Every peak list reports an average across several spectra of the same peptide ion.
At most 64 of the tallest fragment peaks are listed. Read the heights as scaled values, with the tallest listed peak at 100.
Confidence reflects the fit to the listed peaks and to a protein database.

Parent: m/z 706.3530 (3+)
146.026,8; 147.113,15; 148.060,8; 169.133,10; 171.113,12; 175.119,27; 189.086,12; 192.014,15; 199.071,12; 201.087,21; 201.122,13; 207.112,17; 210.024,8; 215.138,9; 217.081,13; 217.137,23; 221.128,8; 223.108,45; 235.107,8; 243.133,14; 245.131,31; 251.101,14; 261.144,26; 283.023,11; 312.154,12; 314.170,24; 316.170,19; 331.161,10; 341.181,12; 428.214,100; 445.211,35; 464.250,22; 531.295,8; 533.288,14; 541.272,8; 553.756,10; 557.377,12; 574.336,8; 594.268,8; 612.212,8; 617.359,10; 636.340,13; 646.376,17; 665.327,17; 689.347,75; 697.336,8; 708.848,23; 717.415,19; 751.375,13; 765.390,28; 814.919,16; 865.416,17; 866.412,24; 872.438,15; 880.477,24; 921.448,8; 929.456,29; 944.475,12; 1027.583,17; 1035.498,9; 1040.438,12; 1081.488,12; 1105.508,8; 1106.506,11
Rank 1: MKNDVISPEFDENGRPLR (confidence 90%)
Modifications: none
Elemental formula: C90H145N27O30S
Cleavages seen: 7 of 17
Protein: tRNA (guanine-N(7)-)-methyltransferase (trmB, P0A8I5)
Protein positions: 1-18
Taxon: Escherichia coli
Marked peaks:
146.026,8 unassigned; 147.113,15 unassigned; 148.060,8 unassigned; 169.133,10 unassigned; 171.113,12 unassigned; 175.119,27 y1; 189.086,12 unassigned; 192.014,15 unassigned; 199.071,12 unassigned; 201.087,21 unassigned; 201.122,13 unassigned; 207.112,17 unassigned; 210.024,8 unassigned; 215.138,9 unassigned; 217.081,13 unassigned; 217.137,23 unassigned; 221.128,8 unassigned; 223.108,45 unassigned; 235.107,8 unassigned; 243.133,14 unassigned; 245.131,31 unassigned; 251.101,14 unassigned; 261.144,26 unassigned; 283.023,11 unassigned; 312.154,12 unassigned; 314.170,24 unassigned; 316.170,19 unassigned; 331.161,10 unassigned; 341.181,12 unassigned; 428.214,100 unassigned; 445.211,35 unassigned; 464.250,22 unassigned; 531.295,8 unassigned; 533.288,14 unassigned; 541.272,8 unassigned; 553.756,10 unassigned; 557.377,12 unassigned; 574.336,8 unassigned; 594.268,8 unassigned; 612.212,8 unassigned; 617.359,10 unassigned; 636.340,13 unassigned; 646.376,17 unassigned; 665.327,17 y11^2; 689.347,75 unassigned; 697.336,8 unassigned; 708.848,23 y12^2; 717.415,19 unassigned; 751.375,13 unassigned; 765.390,28 y13^2; 814.919,16 y14^2; 865.416,17 unassigned; 866.412,24 unassigned; 872.438,15 y15^2; 880.477,24 unassigned; 921.448,8 unassigned; 929.456,29 y16^2; 944.475,12 unassigned; 1027.583,17 unassigned; 1035.498,9 unassigned; 1040.438,12 unassigned; 1081.488,12 unassigned; 1105.508,8 unassigned; 1106.506,11 unassigned

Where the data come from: The sample derives from Escherichia coli. The data were collected using HCD fragmentation.